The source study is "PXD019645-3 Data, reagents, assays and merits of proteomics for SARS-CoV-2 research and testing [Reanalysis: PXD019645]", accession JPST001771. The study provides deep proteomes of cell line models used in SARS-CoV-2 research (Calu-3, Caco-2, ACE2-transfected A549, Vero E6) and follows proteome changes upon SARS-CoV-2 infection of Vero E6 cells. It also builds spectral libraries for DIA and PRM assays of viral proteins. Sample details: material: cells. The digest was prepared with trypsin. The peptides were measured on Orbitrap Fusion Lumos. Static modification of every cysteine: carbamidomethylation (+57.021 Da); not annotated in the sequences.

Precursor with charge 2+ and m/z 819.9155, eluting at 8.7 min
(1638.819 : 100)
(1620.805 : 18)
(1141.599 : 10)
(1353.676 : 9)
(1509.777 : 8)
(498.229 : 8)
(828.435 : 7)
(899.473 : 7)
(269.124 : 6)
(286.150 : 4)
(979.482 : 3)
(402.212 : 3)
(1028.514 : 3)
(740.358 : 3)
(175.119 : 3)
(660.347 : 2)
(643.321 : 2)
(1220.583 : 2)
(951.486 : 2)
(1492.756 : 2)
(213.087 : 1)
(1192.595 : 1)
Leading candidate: ERPDLEAPAPGSPFR
ID confidence: 0.99
Modified residues: none | Chemical formula: C72H111N21O23 | Calculated monoisotopic mass: 1637.8162 Da | Explained intensity: 90% | Bond coverage: 9 of 14 | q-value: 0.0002 | Stretches of unproven order: P3-D4, P8-A9, P10-S12, P13-F14
Peak assignments: 1638.819 (parent), 1141.599 (y11), 1353.676 (y13), 1509.777 (y14), 498.229 (b4), 828.435 (y8), 899.473 (y9), 269.124 (b2-NH3), 286.150 (b2), 979.482 (b9), 402.212 (y3-NH3), 1028.514 (y10), 740.358 (b6), 175.119 (y1), 660.347 (y6), 643.321 (y6-NH3), 1220.583 (b12), 951.486 (a9), 1492.756 (y14-NH3), 1192.595 (a12)